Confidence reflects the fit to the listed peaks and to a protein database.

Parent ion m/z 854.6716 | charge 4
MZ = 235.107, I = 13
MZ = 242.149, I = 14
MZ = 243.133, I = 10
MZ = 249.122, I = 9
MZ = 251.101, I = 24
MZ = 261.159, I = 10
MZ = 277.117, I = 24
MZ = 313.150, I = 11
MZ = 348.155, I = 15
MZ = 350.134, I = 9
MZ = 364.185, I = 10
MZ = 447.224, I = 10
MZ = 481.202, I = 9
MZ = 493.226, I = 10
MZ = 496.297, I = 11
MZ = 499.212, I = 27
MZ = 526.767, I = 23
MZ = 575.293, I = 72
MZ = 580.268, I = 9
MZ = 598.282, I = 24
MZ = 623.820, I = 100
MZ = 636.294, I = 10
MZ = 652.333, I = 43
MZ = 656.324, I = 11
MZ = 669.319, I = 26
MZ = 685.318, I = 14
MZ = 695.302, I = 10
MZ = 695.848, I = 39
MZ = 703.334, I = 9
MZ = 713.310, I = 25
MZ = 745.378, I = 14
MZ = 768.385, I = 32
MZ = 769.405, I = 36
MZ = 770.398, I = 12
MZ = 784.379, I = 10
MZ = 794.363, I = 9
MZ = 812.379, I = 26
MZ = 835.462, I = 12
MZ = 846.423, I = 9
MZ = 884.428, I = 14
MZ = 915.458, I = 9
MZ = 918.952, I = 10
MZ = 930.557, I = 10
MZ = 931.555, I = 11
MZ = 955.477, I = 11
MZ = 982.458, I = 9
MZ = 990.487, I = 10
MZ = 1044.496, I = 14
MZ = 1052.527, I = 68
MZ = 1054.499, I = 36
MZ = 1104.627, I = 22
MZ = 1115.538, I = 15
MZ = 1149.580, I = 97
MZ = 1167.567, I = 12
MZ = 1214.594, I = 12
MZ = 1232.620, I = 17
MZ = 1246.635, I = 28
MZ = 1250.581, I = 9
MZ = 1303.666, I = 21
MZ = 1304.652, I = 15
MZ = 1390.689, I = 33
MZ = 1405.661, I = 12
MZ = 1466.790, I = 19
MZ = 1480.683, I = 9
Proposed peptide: SYIEGYVPSQADVAVFEAVSGPPPADLC(+57.02)HALR - secure
Elemental formula: C153H231N39O48S | Theoretical neutral mass: 3414.6554 Da | Mass error: +0.5 ppm | Matched intensity: 69% | Cleavages seen: 18 of 31 | Protein: Elongation factor 1-beta (Eef1b, O70251) | Protein positions: 23-54 | Organism: Mus musculus | Measured neutral mass: 3414.657 Da
Peak assignments: 623.820 y11^2; 1149.580 y10; 575.293 y10^2; 1052.527 y9; 652.333 y12^2; 695.848 y13^2; 769.405 y6; 1390.689 y13; 1246.635 y11; 499.212 PSQAD internal; 812.379 b7; 713.310 b6; 598.282 PSQADV internal; 251.101 b2; 277.117 FE internal; 526.767 y9^2; 1303.666 y12; 348.155 FEA internal; 685.318 a6; 884.428 y7; 745.378 y14^2; 955.477 y8; 656.324 y5; 496.297 y4; 313.150 PSQ internal; 364.185 b3; 447.224 YVPS internal; 243.133 IE internal; 493.226 b4; 918.952 y17^2; 695.302 b6-H2O; 249.122 FE-CO internal; 794.363 b7-H2O; 1480.683 b14; 350.134 EGY internal

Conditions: Organism: Mus musculus. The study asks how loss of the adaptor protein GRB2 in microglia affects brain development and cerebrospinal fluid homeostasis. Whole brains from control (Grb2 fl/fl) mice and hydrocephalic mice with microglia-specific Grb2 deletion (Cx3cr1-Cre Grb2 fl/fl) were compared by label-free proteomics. The sample: material: whole brain; genotype: microglia-specific Grb2 knockout (Cx3cr1-Cre Grb2 fl/fl); health: hydrocephalus. Protein digestion was performed with trypsin. Acquired on Q Exactive Plus with HCD.